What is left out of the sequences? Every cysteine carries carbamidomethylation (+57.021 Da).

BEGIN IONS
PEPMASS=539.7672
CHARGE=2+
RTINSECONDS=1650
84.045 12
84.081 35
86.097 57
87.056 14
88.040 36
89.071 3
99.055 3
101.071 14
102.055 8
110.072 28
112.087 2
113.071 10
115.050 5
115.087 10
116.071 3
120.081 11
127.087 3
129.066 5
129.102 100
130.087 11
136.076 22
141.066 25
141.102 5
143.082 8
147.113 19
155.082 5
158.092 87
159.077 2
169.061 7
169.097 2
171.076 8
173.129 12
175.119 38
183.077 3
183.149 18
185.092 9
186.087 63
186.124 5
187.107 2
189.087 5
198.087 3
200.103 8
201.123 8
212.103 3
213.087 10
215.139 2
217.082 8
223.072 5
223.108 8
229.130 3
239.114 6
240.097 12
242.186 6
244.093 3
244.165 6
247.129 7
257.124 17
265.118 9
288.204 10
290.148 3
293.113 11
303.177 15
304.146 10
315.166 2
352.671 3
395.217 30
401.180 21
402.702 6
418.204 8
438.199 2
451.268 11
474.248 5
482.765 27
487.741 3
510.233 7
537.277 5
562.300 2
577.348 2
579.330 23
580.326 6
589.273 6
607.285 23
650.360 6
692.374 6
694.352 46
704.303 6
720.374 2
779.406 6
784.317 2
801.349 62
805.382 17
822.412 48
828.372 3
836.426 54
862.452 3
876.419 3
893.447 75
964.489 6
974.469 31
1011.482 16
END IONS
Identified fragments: 84.05 immonium Q-NH3, 86.10 immonium L/I, 87.06 a1, 88.04 immonium D, 101.07 immonium Q, 112.09 immonium R-NH3, 136.08 immonium Y, 158.09 a2, 169.06 b2-NH3, 175.12 y1, 186.09 b2, 229.13 a3, 239.11 b3-H2O, 240.10 b3-NH3, 257.12 b3, 288.20 y2, 402.70 y6-H2O(2+), 451.27 y3, 562.30 y4-NH3, 579.33 y4, 694.35 y5, 805.38 y6-NH3, 822.41 y6, 876.42 y7-NH3, 893.45 y7, 964.49 y8
Candidate: NAAQDQYLR
Confidence: 0.99
Precursor error: -0.4 ppm
Share of listed intensity explained: 43%
Bond coverage: 8 of 8
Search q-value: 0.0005
Residues whose order the peaks leave open: none

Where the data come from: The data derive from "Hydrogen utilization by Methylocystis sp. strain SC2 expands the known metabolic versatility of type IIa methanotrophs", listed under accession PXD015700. In terms of species, the sample is from Methylocystis hydrogenophila. Sample conditions: strain: SC2; material: cells. Digest: trypsin. Analysis was carried out on Q Exactive.